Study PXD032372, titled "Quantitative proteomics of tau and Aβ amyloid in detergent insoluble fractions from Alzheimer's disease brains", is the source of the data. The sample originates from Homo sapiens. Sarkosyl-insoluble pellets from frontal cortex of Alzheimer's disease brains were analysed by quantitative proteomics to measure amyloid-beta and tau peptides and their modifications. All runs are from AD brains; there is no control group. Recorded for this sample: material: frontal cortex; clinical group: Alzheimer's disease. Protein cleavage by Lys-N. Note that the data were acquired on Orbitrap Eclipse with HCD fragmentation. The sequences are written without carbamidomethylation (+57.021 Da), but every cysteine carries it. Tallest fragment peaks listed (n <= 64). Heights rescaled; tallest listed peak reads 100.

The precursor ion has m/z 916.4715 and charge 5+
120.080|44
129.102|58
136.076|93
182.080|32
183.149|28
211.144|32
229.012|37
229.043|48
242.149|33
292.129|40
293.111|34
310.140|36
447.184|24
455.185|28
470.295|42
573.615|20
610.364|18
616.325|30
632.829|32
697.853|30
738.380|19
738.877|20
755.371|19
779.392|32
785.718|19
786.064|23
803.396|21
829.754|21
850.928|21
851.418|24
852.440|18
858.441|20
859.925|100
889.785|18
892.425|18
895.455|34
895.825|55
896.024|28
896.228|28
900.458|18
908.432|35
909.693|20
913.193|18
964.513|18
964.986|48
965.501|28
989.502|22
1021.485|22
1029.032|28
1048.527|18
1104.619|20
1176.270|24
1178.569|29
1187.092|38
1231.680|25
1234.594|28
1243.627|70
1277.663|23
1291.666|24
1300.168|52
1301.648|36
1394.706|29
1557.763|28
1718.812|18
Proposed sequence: KERGHLQIAACPNQDPLQGTTGLIPLLGIDVWEHAYYLQY
Assignment confidence: 0.90
Molecular formula: C208H317N55O60S; Bonds covered: 12 of 39; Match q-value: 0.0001; From protein: Superoxide dismutase [Mn], mitochondrial (SOD2, P04179); Position in protein: 154-193; Measured neutral mass: 4577.321 Da; Stretches of unproven order: K1-A10, P12-N13, Q14-D15, G19-G22, P25-L38
Ions assigned:
  182.080 y1+
  310.140 y2+
  1104.619 b10+
  632.829 b11++
  738.380 b13++
  1718.812 b15+
  859.925 b15++
  573.615 b15+++
  908.432 b16++
  964.986 b17++
  1029.032 b18++
  1187.092 b22++
  1243.627 b23++
  1300.168 b24++
  292.129 y2-H2O+
  293.111 y2-NH3+
  850.928 b15-H2O++
  851.418 b15-NH3++
  1048.527 b19-H2O++
  1178.569 b22-NH3++
  1291.666 b24-NH3++
  455.185 int PNQD
  136.076 imm(Y)
  738.877 b13++ M+1